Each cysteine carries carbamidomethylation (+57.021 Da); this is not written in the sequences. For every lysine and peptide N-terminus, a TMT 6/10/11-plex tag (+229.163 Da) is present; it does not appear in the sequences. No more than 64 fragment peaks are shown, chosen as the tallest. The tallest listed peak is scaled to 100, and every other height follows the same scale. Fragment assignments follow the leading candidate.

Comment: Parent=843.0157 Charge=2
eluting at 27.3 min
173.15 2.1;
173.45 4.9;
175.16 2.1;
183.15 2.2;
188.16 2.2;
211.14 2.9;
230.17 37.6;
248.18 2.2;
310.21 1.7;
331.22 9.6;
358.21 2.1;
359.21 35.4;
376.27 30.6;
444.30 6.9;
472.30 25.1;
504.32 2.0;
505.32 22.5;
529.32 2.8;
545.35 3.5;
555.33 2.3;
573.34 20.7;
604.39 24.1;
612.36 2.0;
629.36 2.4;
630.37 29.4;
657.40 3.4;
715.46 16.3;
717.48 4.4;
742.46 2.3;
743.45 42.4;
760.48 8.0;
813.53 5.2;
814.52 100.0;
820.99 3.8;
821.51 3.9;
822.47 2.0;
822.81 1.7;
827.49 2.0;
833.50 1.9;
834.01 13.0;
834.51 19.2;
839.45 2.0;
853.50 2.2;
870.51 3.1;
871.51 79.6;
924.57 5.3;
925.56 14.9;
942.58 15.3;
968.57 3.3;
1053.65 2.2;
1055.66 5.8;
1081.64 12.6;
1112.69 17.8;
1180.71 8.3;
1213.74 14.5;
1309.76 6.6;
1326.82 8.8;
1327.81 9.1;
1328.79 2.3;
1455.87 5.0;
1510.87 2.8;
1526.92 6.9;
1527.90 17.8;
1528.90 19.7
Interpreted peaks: {"183.15": "internal PI-CO", "211.14": "internal PI", "230.17": "intact tag", "310.21": "internal PIV", "331.22": "a1", "359.21": "b1", "376.27": "y1", "444.30": "a2", "472.30": "b2", "505.32": "y2", "545.35": "a3", "555.33": "b3-H2O", "573.34": "b3", "604.39": "y3", "612.36": "b4-H2O", "630.37": "b4", "715.46": "a5", "743.45": "b5", "814.52": "y5", "834.01": "precursor-H2O(2+)", "834.51": "precursor-NH3(2+)", "853.50": "b6-H2O", "871.51": "b6", "924.57": "y6-H2O", "925.56": "y6-NH3", "942.58": "y6", "968.57": "b7", "1053.65": "a8", "1055.66": "y7", "1081.64": "b8", "1112.69": "y8", "1180.71": "b9", "1213.74": "y9", "1309.76": "b10", "1326.82": "y10"}
Peptide candidates: {"ELTGLQPIVEK": "almost certain"}
Elemental formula: C71[13C]8H135N15[15N]2O22
Measured neutral mass: 1684.017 Da
Residues whose order the peaks leave open: none

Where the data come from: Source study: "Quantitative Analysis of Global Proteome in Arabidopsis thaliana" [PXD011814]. Sample species: Arabidopsis thaliana. Sample details: material: seedling. Proteins were subjected to digestion with trypsin. Fragment spectra were generated by HCD and measured on Q Exactive.